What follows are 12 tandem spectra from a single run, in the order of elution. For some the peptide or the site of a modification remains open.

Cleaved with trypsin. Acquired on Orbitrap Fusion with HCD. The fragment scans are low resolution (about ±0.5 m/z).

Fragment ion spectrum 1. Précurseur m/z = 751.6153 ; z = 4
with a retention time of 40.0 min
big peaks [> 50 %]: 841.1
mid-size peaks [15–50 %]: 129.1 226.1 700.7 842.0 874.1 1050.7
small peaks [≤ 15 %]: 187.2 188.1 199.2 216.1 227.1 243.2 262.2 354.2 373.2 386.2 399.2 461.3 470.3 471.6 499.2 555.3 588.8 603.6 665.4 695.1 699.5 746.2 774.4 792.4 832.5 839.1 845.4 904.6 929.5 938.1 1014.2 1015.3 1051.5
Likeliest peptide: NTSTINN[Deamidated]GTPQQAQSMAATIKPGDDWKK [0.75] / NTSTIN[Deamidated]NGTPQQAQSMAATIKPGDDWKK [0.10]
Protein match: Probable ATP-dependent RNA helicase DDX6 (Ddx6, P54823)
Explained peaks, assuming the first: [(461.3, "y3"), (845.4, "y7"), (665.4, "y12++"), (774.4, "y14++"), (874.1, "y16++"), (938.1, "y17++"), (1050.7, "y19++"), (700.7, "y19+++"), (216.1, "b2"), (746.2, "b7"), (904.6, "b9"), (129.1, "y1-H2O"), (386.2, "b4-H2O"), (499.2, "b5-H2O"), (188.1, "a2")]

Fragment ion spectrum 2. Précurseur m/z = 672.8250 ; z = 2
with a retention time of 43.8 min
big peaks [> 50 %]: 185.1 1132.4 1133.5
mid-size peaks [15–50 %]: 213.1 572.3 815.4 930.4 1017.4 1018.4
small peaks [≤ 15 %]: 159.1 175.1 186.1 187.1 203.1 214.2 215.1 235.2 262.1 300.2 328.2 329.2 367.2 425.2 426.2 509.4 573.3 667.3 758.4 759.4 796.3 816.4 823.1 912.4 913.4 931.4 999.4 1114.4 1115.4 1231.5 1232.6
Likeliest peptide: LVDSN[Deamidated]GSVFYSR [0.90]
Bonds covered: 10 of 11
Residues whose order the peaks leave open: S7-V8
Explained peaks: [(175.1, "y1"), (262.1, "y2"), (425.2, "y3"), (572.3, "y4"), (758.4, "y6"), (815.4, "y7"), (930.4, "y8"), (1017.4, "y9"), (509.4, "y9++"), (1132.4, "y10"), (1231.5, "y11"), (213.1, "b2"), (328.2, "b3"), (912.4, "y8-H2O"), (913.4, "y8-NH3"), (999.4, "y9-H2O"), (1114.4, "y10-H2O"), (185.1, "a2"), (300.2, "a3"), (426.2, "y3 iso1"), (573.3, "y4 iso1"), (759.4, "y6 iso1"), (816.4, "y7 iso1"), (931.4, "y8 iso1"), (1018.4, "y9 iso1"), (1133.5, "y10 iso1"), (1232.6, "y11 iso1")]

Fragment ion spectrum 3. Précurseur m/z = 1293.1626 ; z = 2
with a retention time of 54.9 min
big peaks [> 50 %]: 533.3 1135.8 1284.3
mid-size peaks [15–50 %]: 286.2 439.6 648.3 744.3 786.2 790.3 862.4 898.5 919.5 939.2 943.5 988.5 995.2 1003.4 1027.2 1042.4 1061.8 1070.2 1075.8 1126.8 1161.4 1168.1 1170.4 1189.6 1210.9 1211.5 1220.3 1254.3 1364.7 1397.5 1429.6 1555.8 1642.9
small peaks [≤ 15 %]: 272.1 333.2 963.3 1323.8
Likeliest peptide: ISN[Deamidated]GEGVERVFQTHSPVVDSISVK [0.85]
Bonds covered: 9 of 23
Residues whose order the peaks leave open: I1-N3, G4-R9, Q12-H14, S15-V18, S20-I21, S22-V23
Explained peaks: [(333.2, "y3"), (533.3, "y5"), (648.3, "y6"), (1642.9, "y15"), (1135.8, "y21++"), (1042.4, "b10"), (1189.6, "b11"), (1555.8, "b14"), (1027.2, "b19++"), (1220.3, "b23++"), (943.5, "b9 or y9"), (1284.3, "p-H2O++")]

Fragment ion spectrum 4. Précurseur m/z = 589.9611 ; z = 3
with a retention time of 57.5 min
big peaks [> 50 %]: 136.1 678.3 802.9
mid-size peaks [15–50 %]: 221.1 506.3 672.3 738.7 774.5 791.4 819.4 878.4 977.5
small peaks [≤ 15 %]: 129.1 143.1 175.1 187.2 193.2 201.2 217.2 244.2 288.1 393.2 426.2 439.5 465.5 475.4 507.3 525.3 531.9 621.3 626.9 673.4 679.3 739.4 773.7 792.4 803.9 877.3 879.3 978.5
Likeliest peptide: YGASVRQ[Deamidated]DVLGDLMSR [0.90]
Bonds covered: 10 of 15
Residues whose order the peaks leave open: S4-D8, M14-S15
Explained peaks: [(175.1, "y1"), (393.2, "y3"), (506.3, "y4"), (621.3, "y5"), (678.3, "y6"), (791.4, "y7"), (738.7, "y13++"), (774.5, "y14++"), (802.9, "y15++"), (221.1, "b2"), (878.4, "b8"), (439.5, "b8++"), (977.5, "b9"), (244.2, "y2-H2O"), (193.2, "a2"), (136.1, "imm Y"), (507.3, "y4 iso1"), (679.3, "y6 iso1"), (792.4, "y7 iso1"), (879.3, "b8 iso1"), (978.5, "b9 iso1")]

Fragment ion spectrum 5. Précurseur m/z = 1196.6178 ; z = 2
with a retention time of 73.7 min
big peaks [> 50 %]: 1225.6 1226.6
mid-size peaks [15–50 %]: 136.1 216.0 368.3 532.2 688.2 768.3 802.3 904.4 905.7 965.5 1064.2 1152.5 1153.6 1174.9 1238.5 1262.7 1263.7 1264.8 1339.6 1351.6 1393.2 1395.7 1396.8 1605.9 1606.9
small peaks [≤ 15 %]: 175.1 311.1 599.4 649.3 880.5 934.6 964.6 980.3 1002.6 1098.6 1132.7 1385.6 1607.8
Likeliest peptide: SAGLGSAGANPLGLPYYNGVGTVQK as its M+1 isotope [0.85]
Bonds covered: 9 of 24
Protein match: LIM/homeobox protein Lhx2 (Lhx2, Q9Z0S2)
Residues whose order the peaks leave open: A2-G3, L4-N10, P11-L12, G13-L14, P15-Y16, G19-V20, G21-K25
Explained peaks: [(532.2, "y5"), (688.2, "y7"), (802.3, "y8"), (965.5, "y9"), (1225.6, "y11"), (1395.7, "y13"), (1605.9, "y15"), (1152.5, "y24++"), (216.0, "b3"), (311.1, "b4-H2O"), (368.3, "b5-H2O"), (768.3, "b10-H2O"), (136.1, "imm Y"), (1226.6, "y11 iso1"), (1396.8, "y13 iso1"), (1606.9, "y15 iso1")]

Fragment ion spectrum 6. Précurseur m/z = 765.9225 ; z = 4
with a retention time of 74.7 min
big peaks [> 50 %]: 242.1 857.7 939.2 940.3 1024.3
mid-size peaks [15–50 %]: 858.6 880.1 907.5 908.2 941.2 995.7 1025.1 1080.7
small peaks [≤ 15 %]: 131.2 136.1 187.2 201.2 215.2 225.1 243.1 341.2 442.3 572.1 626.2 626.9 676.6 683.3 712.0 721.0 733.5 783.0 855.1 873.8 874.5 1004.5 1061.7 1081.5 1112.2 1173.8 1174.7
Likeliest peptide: no peptide assigned

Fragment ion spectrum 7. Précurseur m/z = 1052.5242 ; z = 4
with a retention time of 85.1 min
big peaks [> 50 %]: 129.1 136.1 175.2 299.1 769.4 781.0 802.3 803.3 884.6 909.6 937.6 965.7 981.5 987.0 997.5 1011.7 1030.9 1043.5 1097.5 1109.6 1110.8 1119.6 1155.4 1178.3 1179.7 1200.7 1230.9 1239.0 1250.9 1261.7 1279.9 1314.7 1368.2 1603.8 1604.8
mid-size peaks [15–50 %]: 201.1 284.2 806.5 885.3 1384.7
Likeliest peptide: none found

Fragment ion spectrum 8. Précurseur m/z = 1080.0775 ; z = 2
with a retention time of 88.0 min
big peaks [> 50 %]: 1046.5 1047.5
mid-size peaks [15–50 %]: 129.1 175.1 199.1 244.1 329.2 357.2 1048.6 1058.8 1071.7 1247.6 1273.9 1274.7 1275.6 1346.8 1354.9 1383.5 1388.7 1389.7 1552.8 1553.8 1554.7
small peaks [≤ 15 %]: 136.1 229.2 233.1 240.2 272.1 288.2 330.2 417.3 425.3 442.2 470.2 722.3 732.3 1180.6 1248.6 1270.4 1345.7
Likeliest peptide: AGDIITSLNGK[Carbamyl]PLNSFAELR [0.90]
Bonds covered: 11 of 19
Residues whose order the peaks leave open: A1-G2, T6-L8, G10-K11, P12-N14, S15-A17
Explained peaks: [(175.1, "y1"), (288.2, "y2"), (417.3, "y3"), (722.3, "y6"), (1046.5, "y9"), (1274.7, "y11"), (1388.7, "y12"), (129.1, "b2"), (244.1, "b3"), (357.2, "b4"), (470.2, "b5"), (329.2, "a4"), (442.2, "a5"), (1047.5, "y9 iso1"), (1275.6, "y11 iso1"), (1389.7, "y12 iso1")]

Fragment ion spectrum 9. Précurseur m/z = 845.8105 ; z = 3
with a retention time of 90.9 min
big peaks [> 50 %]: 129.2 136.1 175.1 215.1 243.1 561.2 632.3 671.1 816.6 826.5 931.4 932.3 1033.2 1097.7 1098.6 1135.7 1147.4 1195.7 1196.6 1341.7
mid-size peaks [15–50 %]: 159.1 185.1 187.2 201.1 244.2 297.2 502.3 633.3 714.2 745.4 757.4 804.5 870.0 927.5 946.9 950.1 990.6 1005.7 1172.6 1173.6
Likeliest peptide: IEVTIAK[Acetyl]TSPLPAGAIDALAGELSR [0.75]
Explained peaks: [(175.1, "y1"), (561.2, "y5"), (632.3, "y6"), (745.4, "y7"), (816.6, "y8"), (931.4, "y9"), (1172.6, "y12"), (671.1, "y14++"), (870.0, "y18++"), (990.6, "y20++"), (1097.7, "y22++"), (1147.4, "y23++"), (243.1, "b2"), (1195.7, "b11"), (215.1, "a2"), (932.3, "y9 iso1")]

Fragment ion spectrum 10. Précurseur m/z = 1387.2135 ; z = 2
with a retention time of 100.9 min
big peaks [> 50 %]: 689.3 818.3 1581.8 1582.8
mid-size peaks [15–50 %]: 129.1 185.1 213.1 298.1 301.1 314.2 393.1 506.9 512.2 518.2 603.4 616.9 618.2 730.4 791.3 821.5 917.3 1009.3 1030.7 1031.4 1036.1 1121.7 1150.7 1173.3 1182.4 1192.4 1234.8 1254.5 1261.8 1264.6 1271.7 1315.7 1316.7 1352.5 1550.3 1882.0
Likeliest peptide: LVTYQTDAN[Deamidated]GQPVNQILVEAATDIAK [0.80] / LVTYQTDANGQ[Deamidated]PVNQILVEAATDIAK [0.10]
Explained peaks, assuming the first: [(618.2, "y6"), (689.3, "y7"), (818.3, "y8"), (917.3, "y9"), (1030.7, "y10"), (1271.7, "y12"), (1581.8, "y15"), (791.3, "y15++"), (1882.0, "y18"), (213.1, "b2"), (314.2, "b3"), (821.5, "b7"), (1192.4, "b11"), (129.1, "y1-H2O"), (185.1, "a2"), (1582.8, "y15 iso1")]

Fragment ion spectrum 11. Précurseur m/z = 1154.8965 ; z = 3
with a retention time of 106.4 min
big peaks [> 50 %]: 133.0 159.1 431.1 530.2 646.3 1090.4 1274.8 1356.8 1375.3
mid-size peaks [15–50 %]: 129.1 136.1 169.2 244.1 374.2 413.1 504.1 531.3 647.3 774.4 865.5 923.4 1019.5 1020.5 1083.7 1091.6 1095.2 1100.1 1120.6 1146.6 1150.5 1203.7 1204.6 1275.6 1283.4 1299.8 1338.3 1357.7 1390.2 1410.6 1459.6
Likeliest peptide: KN[Deamidated]FITLFTGNETSDTWFNAAIAMNKPWSEK [0.85]
Bonds covered: 9 of 29
Residues whose order the peaks leave open: K1-N2, F3-F7, T8-F17, N18-A19, M23-N24, P26-K30
Explained peaks: [(646.3, "y5"), (774.4, "y6"), (1019.5, "y8"), (1090.4, "y9"), (1203.7, "y10"), (1274.8, "y11"), (1459.6, "y13"), (1299.8, "y23++"), (244.1, "b2"), (865.5, "b7"), (1095.2, "b19++"), (129.1, "y1-H2O"), (374.2, "b3-NH3"), (159.1, "imm W"), (647.3, "y5 iso1"), (1204.6, "y10 iso1"), (1275.6, "y11 iso1")]

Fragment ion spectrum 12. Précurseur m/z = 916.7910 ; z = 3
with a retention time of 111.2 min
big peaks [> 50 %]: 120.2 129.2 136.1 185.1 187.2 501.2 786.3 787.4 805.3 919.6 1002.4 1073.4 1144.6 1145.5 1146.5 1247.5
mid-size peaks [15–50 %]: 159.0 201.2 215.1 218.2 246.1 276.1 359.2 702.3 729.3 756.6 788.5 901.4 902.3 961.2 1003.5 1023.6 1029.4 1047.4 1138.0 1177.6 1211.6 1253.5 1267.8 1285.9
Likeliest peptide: LAFQEITIEELNVTVTAHEMEMAK as its M+1 isotope [0.85]
Bonds covered: 7 of 23
Residues whose order the peaks leave open: L1-A2, F3-Q4, E5-I6, T7-V13, T14-V15, A17-M22, A23-K24
Explained peaks: [(218.2, "y2"), (1047.4, "y9"), (1247.5, "y11"), (1023.6, "y18++"), (1144.6, "y20++"), (185.1, "b2"), (702.3, "b6"), (901.4, "b16++"), (129.2, "y1-H2O"), (120.2, "imm F")]